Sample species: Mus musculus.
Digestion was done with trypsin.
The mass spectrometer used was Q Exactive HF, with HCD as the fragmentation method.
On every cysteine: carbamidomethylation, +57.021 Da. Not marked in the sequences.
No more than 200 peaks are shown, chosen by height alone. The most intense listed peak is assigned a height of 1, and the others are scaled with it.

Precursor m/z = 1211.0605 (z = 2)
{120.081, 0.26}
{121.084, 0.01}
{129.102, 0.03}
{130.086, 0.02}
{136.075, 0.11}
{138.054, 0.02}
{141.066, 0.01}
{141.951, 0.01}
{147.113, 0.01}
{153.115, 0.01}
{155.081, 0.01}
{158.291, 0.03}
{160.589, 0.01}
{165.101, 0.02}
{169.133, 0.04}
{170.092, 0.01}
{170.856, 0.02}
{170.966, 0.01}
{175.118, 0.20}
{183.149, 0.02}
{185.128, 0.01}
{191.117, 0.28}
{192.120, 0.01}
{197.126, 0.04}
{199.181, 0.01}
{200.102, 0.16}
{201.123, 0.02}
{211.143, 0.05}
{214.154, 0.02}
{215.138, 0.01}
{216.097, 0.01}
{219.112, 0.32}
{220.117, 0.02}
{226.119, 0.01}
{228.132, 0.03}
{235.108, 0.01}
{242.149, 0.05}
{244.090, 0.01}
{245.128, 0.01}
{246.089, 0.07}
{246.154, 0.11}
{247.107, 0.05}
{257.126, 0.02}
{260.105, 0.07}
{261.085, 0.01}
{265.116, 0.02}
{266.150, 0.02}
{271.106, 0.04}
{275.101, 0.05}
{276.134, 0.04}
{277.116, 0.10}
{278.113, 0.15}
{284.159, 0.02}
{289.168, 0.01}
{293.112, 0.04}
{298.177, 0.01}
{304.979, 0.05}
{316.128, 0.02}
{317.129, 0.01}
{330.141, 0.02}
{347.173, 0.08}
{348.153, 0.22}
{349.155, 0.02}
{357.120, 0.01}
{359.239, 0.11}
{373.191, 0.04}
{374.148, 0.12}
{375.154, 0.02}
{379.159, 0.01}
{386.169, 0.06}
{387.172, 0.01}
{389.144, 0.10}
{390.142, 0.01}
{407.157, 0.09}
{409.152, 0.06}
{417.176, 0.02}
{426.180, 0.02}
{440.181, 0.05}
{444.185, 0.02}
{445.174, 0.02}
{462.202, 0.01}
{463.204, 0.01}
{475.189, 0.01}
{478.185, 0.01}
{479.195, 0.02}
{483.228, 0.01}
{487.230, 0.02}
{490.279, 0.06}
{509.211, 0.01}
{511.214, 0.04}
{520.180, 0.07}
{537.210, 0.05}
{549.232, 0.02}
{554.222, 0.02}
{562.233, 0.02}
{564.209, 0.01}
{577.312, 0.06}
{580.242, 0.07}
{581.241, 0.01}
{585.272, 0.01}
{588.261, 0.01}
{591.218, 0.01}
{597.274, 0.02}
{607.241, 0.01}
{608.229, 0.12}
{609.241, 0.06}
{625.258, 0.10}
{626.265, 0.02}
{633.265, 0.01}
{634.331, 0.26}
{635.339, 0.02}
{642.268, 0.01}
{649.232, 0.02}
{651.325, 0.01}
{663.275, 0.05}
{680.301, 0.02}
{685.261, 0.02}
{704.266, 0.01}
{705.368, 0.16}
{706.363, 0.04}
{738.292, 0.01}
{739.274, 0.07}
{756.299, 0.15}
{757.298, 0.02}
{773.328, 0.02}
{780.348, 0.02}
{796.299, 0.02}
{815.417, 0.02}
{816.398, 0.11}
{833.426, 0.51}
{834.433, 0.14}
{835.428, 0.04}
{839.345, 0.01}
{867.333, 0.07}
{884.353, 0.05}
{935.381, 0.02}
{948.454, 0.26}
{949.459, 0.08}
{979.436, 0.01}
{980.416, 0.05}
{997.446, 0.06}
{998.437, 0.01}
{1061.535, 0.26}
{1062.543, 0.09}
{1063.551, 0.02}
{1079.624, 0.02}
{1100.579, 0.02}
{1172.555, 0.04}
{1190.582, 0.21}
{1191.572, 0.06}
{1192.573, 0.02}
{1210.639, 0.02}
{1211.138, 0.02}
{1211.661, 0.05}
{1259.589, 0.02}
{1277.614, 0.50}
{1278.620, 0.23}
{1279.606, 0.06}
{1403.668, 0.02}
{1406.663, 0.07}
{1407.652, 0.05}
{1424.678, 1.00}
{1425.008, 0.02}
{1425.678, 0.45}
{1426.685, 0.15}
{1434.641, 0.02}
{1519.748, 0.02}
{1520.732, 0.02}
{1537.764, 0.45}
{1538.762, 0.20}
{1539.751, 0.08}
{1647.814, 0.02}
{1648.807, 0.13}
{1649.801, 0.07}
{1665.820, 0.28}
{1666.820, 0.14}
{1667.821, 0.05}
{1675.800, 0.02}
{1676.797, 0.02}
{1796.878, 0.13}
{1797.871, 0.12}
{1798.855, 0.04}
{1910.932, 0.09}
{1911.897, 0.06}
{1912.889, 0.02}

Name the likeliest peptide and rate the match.
AFEYNMQIFSELDQAGSMLAR 99%

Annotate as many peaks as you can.
imm. F at 120.081 | imm. F iso1 at 121.084 | imm. Y at 136.075 | y1 at 175.118 | LA internal at 185.128 | a2 at 191.117 | a2 iso1 at 192.120 | QA internal at 200.102 | QI-CO internal at 214.154 | AGS internal at 216.097 | b2 at 219.112 | b2 iso1 at 220.117 | FS internal at 235.108 | QI internal at 242.149 | DQ internal at 244.090 | NM internal at 246.089 | y2 at 246.154 | MQ internal at 260.105 | EY-CO internal at 265.116 | EY-H2O internal at 275.101 | FE internal at 277.116 | YN internal at 278.113 | EY internal at 293.112 | b3-H2O at 330.141 | b3 at 348.153 | b3 iso1 at 349.155 | y3 at 359.239 | MQI internal at 373.191 | NMQ internal at 374.148 | NMQ internal iso1 at 375.154 | EYN-H2O internal at 389.144 | EYN internal at 407.157 | YNM internal at 409.152 | FEY internal at 440.181 | NMQI internal at 487.230 | y4 at 490.279 | b4 at 511.214 | YNMQ internal at 537.210 | FEYN internal at 554.222 | y5 at 577.312 | b5-NH3 at 608.229 | b5 at 625.258 | b5 iso1 at 626.265 | y6 at 634.331 | y6 iso1 at 635.339 | y7 at 705.368 | b6-H2O at 738.292 | b6-NH3 at 739.274 | b6 at 756.299 | b6 iso1 at 757.298 | y8-H2O at 815.417 | y8-NH3 at 816.398 | y8 at 833.426 | y8 iso1 at 834.433 | b7-NH3 at 867.333 | b7 at 884.353 | y9 at 948.454 | y9 iso1 at 949.459 | b8-H2O at 979.436 | b8-NH3 at 980.416 | b8 at 997.446 | y10 at 1061.535 | y10 iso1 at 1062.543 | y10 iso2 at 1063.551 | y11 at 1190.582 | y12-H2O at 1259.589 | y12 at 1277.614 | y12 iso1 at 1278.620 | y13-H2O at 1406.663 | y13 at 1424.678 | y13 iso1 at 1425.678 | y13 iso2 at 1426.685 | y14-H2O at 1519.748 | y14-NH3 at 1520.732 | y14 at 1537.764 | y14 iso1 at 1538.762 | y15-H2O at 1647.814 | y15-NH3 at 1648.807 | y15-NH3 iso1 at 1649.801 | y15 at 1665.820 | y15 iso1 at 1666.820 | y15 iso2 at 1667.821

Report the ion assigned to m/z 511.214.
m/z 511.214, ion b4, the first 4 residues (AFEY), charge 1+.